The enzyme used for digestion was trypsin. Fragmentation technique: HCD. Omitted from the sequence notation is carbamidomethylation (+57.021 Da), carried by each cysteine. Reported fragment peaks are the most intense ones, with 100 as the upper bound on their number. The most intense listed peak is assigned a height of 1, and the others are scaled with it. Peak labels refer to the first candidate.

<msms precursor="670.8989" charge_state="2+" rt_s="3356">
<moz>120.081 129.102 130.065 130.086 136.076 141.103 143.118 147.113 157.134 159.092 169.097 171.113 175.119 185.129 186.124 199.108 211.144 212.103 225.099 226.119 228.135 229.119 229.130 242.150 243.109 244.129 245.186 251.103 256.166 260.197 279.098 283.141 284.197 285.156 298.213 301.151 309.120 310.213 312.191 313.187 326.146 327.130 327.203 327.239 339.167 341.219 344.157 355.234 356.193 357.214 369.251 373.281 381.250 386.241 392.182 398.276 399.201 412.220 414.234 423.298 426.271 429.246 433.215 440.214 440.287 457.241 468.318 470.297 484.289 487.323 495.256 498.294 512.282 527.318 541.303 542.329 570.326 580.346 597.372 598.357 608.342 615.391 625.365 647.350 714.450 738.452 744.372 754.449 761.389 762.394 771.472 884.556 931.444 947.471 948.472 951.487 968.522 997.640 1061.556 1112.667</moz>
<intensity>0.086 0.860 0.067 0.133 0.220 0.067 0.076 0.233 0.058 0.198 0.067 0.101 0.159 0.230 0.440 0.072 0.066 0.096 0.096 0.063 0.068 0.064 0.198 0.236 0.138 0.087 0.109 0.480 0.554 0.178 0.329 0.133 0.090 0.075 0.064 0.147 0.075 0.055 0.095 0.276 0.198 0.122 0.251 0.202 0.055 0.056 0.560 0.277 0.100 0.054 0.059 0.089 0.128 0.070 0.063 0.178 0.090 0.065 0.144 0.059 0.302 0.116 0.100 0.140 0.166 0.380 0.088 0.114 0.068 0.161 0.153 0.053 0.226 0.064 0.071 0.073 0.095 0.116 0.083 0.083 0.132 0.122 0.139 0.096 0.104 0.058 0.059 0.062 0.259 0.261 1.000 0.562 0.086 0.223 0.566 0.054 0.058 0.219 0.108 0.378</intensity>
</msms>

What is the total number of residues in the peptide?
Length: 12 residues.

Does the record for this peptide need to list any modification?
Yes, list carbamylation on the N-terminus.

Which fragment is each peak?
129.102 is y1-H2O, 130.086 is y1-NH3, 147.113 is y1, 212.103 is b2-NH3, 229.130 is b2, 260.197 is y2, 284.197 is int LIG, 285.156 is int GVQ, 326.146 is b3-H2O, 327.130 is b3-NH3, 341.219 is int NLL, 344.157 is b3, 356.193 is int QNL, 357.214 is int KDL, 373.281 is y3, 386.241 is y7++, 399.201 is int GVQN, 429.246 is a4, 440.214 is b4-NH3, 457.241 is b4, 470.297 is y4-NH3, 487.323 is y4, 541.303 is b10++, 542.329 is a5, 570.326 is b5, 598.357 is y5-NH3, 714.450 is y6, 754.449 is y7-NH3, 771.472 is y7, 884.556 is y8, 951.487 is b9-NH3, 968.522 is b9, 997.640 is y9, 1112.667 is y10

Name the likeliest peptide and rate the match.
1) [Carbamyl]-GKDLIGVQNLLK, high